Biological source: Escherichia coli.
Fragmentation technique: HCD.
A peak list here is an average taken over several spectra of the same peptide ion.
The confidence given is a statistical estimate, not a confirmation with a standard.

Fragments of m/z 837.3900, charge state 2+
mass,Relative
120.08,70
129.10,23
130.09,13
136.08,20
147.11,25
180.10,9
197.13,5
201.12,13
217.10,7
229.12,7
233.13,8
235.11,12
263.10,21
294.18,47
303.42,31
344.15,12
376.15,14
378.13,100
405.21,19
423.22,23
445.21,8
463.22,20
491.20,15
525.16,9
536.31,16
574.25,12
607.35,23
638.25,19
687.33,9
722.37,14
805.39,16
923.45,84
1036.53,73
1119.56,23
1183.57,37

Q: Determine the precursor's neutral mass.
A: Subtract 1.00728 from the m/z and multiply the result by 2: 1672.765 Da.

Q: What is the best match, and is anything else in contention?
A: FDDLM[Oxidation]LSNDALEFK, high, 99%

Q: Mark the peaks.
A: [(378.13, "b3"), (923.45, "y8"), (1036.53, "y9"), (120.08, "imm F"), (294.18, "y2"), (1183.57, "y10"), (147.11, "y1"), (607.35, "y5"), (1119.56, "y10-CH4SO"), (423.22, "y3"), (129.10, "y1-H2O"), (263.10, "b2"), (405.21, "y3-H2O"), (638.25, "b5"), (536.31, "y4"), (805.39, "p-CH4SO²⁺"), (376.15, "int(DLM[Oxidation])"), (722.37, "y6"), (201.12, "int(LS)"), (130.09, "y1-NH3"), (574.25, "b5-CH4SO"), (235.11, "a2"), (344.15, "int(DDL)"), (687.33, "b6-CH4SO"), (229.12, "int(DL)")]